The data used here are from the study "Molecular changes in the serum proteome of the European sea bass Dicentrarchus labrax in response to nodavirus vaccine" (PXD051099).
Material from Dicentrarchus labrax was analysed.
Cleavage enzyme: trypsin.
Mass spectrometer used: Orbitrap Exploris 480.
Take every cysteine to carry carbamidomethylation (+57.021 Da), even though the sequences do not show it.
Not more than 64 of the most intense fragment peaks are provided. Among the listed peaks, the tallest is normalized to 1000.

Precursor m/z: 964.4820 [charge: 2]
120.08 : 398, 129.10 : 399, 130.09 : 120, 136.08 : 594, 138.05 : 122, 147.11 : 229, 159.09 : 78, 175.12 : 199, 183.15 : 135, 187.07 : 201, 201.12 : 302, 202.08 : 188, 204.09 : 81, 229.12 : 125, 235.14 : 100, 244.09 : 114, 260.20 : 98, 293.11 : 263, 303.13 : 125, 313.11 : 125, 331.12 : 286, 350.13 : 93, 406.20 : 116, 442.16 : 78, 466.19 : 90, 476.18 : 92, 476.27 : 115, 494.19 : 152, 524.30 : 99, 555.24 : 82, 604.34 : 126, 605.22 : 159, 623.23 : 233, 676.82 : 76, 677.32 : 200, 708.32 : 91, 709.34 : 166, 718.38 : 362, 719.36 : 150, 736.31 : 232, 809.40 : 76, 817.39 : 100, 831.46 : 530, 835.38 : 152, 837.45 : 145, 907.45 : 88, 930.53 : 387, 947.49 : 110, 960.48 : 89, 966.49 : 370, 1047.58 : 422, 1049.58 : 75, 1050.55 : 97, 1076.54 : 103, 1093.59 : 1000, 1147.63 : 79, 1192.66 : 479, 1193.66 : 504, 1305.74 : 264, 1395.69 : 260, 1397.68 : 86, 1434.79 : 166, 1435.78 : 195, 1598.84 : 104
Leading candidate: SGGEYELVYVLNQDTIK (very strong)
PTMs: none | Molecular formula: C86H134N20O30 | Precursor error: -4.2 ppm | Matched intensity: 60% | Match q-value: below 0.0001 | Protein match: Complement component C9 (A0A8C4F532)
Peaks accounted for: 129.10 [y1-H2O]; 130.09 [y1-NH3]; 136.08 [Y immonium]; 147.11 [y1]; 187.07 [internal GE]; 202.08 [b3]; 244.09 [internal QD]; 260.20 [y2]; 293.11 [internal EY]; 303.13 [a4]; 313.11 [b4-H2O]; 331.12 [b4]; 350.13 [internal GEY]; 406.20 [internal YEL]; 466.19 [a5]; 476.18 [b5-H2O]; 476.27 [y4]; 494.19 [b5]; 604.34 [y5]; 605.22 [b6-H2O]; 623.23 [b6]; 708.32 [a7]; 736.31 [b7]; 831.46 [y7]; 835.38 [b8]; 930.53 [y8]; 1093.59 [y9]; 1192.66 [y10]; 1193.66 [y10 iso1]; 1305.74 [y11]; 1434.79 [y12]